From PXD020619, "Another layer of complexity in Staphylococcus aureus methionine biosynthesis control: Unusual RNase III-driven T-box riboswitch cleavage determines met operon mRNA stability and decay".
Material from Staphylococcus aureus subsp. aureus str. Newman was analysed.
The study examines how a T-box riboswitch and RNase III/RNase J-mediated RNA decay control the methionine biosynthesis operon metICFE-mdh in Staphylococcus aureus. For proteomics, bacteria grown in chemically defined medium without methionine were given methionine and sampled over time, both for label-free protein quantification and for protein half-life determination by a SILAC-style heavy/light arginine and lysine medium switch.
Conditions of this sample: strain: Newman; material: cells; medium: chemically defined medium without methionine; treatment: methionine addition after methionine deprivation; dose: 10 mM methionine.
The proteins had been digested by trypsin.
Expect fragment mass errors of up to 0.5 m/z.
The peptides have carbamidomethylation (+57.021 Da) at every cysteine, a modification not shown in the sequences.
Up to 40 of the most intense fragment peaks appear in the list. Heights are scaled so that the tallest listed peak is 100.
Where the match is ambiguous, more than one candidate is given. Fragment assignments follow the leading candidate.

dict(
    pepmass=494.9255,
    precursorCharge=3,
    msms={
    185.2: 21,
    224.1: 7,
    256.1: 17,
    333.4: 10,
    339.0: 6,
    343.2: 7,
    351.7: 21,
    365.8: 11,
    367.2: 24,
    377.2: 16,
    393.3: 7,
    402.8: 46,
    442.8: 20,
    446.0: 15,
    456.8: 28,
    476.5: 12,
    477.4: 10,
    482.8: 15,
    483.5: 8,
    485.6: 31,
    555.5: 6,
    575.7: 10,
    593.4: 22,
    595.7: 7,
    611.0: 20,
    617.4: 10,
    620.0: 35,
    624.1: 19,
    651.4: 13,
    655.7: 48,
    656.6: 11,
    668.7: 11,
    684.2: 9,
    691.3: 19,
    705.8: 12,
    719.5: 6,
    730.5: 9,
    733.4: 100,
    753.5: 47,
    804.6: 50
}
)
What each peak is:
753.5	y6
593.4	y5
377.2	y6^2+
446.0	b8^2+
365.8	b7^2+
617.4	b6
333.4	y3
730.5	b7
Peptide candidates:
  KKDSTGICFIGEK: firm
Formula: C64H107N17O21S
Intensity explained: 18%
Cleavages seen: 4 of 12
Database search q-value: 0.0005
Organism: Staphylococcus aureus
Observed mass: 1481.755 Da